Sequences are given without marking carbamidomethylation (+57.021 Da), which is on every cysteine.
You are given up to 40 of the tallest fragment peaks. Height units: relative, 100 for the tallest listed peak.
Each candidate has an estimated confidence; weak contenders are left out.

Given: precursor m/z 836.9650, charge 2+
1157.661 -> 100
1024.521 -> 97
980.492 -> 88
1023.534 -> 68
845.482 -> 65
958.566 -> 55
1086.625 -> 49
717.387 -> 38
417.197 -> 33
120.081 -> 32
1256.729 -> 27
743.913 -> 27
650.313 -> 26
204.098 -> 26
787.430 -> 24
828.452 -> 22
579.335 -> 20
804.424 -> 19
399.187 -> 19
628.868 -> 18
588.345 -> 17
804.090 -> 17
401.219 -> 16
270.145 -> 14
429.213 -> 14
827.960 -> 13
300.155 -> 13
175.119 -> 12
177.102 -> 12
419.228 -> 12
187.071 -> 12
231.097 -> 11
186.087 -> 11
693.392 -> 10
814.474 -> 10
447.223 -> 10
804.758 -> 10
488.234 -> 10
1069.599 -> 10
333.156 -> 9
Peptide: VSTEVAQLKEQTLAR 99%
Molecular formula: C71H125N21O25 | Calculated monoisotopic mass: 1671.9155 Da | Error: -0.1 ppm | Matched intensity: 54% | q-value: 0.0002 | Source protein: Xin actin-binding repeat-containing protein 1 (XIRP1, Q702N8) | Organism: Homo sapiens | Neutral mass: 1671.915 Da | Order taken from the database: Q11-A14
Peak labels: y1+ = 175.119; y5+ = 588.345; y6+ = 717.387; y7+ = 845.482; y8+ = 958.566; y9+ = 1086.625; y10+ = 1157.661; y10++ = 579.335; y11+ = 1256.729; y11++ = 628.868; y12++ = 693.392; y13++ = 743.913; y14++ = 787.430; b4+ = 417.197; b8+ = 828.452; y9-NH3+ = 1069.599; b3-H2O+ = 270.145; b4-H2O+ = 399.187; parent-H2O++ = 827.960; int(TE) = 231.097; int(EVA) = 300.155

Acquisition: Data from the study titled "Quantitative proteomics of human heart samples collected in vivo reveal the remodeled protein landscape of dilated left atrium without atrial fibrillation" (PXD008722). Sample organism: Homo sapiens. Cleaved with trypsin. The peptide ions were fragmented by HCD; the mass spectrometer was Q Exactive.